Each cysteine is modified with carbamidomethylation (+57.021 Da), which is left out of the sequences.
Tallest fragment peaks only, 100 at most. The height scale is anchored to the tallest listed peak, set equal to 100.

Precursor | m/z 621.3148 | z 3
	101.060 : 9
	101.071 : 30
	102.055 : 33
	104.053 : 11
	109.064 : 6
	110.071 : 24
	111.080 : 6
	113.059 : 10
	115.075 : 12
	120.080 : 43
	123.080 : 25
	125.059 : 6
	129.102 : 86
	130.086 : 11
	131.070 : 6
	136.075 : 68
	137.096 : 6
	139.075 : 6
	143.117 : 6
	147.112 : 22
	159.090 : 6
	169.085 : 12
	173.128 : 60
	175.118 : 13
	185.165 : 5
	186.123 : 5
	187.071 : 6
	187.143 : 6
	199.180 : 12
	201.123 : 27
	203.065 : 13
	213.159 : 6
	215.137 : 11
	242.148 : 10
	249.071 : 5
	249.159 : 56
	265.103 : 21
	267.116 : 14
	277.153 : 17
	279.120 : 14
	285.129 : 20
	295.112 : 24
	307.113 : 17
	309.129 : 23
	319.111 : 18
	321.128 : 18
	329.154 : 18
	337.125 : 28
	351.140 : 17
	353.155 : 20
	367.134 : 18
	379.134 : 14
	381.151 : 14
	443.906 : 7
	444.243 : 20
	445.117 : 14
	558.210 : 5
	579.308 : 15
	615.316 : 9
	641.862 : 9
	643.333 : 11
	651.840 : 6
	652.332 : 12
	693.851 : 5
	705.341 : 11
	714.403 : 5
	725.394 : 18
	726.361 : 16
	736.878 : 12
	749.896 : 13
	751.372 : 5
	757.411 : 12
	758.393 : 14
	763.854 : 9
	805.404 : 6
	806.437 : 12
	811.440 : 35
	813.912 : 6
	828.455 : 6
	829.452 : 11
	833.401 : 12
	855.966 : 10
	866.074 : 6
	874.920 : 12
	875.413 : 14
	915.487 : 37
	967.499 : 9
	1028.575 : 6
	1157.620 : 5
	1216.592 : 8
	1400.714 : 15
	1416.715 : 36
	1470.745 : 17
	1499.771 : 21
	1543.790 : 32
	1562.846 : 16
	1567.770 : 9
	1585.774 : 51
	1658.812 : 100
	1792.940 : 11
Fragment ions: 147.112 y1; 757.411 y7; 828.455 y8; 915.487 y9; 1028.575 y10; 1157.620 y11; 579.308 y11++; 1470.745 y14; 1585.774 y15; 874.920 y16++; 277.153 b2; 129.102 y1-H2O; 130.086 y1-NH3; 109.064 y2-NH3++; 811.440 y8-NH3; 1567.770 y15-H2O; 249.159 a2; 615.316 parent-H2O+++; 101.071 Imm-Q; 102.055 Imm-E; 110.071 Imm-H; 136.075 Imm-Y
Sequence: IYDAQNELSAATHLTSK [0.99]
Modified residues: none; Mass error: +0.4 ppm; Share of listed intensity explained: 33%; Cleavages seen: 9 of 16; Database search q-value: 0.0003; Residues whose order the peaks leave open: A4-N6, A11-S16

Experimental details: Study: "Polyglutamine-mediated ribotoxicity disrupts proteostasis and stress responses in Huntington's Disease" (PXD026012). The study's record names Homo sapiens and Mus musculus. Conditions of this sample: method: HCD, Orbitrap MS/MS peak list (MaxQuant). Proteolytic enzyme: trypsin. Where isotope peaks gave a fragment's charge, it was converted to its singly charged m/z.